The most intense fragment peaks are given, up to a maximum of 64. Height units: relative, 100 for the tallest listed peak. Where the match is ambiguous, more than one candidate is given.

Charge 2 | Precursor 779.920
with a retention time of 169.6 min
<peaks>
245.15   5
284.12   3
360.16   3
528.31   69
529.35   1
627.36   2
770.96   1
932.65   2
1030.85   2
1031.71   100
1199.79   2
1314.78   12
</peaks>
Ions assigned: 1031.71 is b7; 528.31 is y5; 1314.78 is b10; 245.15 is y2; 360.16 is y3; 932.65 is b6; 1199.79 is b9; 627.36 is y6; 529.35 is y5 isotope
Proposed peptide: [TMT6plex]-LFQSNLVPADPE (90%)
Formula: C68[13C]4H112N15[15N]O22
Calculated mass: 1557.8242 Da
Matched intensity: 97%
Backbone bonds with an ion: 4 of 11
Neutral mass: 1557.825 Da

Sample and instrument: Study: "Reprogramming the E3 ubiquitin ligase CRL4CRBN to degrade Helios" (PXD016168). Organism of origin: Homo sapiens. The sample: run type: fraction series; strain: Jurkat; material: cells; health: T-cell acute lymphoblastic leukemia cell line; time: 4 hours; tmt channels: vehicle (DMSO) x3, ALV1 1 µM, ALV2 1 µM; fraction: 24. Digestion protease: trypsin. The measurements used Orbitrap Fusion Lumos as the mass spectrometer and CID for fragmentation. Expect fragment mass errors of up to 0.5 m/z.